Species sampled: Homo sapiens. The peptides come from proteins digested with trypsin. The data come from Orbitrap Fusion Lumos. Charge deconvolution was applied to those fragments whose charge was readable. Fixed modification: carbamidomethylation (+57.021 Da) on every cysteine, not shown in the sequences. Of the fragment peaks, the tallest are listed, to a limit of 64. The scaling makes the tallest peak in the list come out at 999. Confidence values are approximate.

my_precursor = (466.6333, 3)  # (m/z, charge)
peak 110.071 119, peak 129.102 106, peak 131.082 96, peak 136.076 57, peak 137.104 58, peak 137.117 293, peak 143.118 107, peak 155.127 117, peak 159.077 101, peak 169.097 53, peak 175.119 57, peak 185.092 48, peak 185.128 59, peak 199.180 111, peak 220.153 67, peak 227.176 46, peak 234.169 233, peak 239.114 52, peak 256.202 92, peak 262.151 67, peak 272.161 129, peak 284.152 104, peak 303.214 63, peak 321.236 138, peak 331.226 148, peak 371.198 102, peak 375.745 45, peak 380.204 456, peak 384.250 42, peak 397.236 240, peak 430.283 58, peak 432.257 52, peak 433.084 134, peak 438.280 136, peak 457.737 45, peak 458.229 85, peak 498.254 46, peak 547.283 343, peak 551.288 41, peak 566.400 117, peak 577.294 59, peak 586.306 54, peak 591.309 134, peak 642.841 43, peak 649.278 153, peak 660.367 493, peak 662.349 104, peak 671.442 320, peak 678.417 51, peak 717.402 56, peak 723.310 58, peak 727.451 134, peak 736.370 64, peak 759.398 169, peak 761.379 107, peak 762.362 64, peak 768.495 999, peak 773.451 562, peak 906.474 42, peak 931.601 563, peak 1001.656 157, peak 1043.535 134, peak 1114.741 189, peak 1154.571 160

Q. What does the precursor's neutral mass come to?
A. 1396.878 Da. Working: subtract the proton mass 1.00728 from the m/z, then multiply by 3.

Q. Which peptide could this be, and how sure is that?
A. M(ox)K(+8)LPK(+8)PPK(+8)PVSK(+8)
Conf.: 99%
Also possible: none found

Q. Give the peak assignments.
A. 768.495 y7 | 671.442 y6 | 137.117 y1-H2O | 397.236 b3 | 1114.741 y10 | 1001.656 y9 | 438.280 y4 | 727.451 b6 | 566.400 b5-CH4SO | 155.127 y1 | 284.152 b2 | 220.153 b2-CH4SO | 375.745 y7-H2O++

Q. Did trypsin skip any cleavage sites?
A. Missed sites: 0.

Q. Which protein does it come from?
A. HLA class II histocompatibility antigen gamma chain (CD74, P04233), residues 95 to 106.

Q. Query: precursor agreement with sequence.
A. Calc. m/z 466.6333, error -0.1 ppm.

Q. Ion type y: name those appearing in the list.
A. y1, y4, y6, y7, y9 and y10.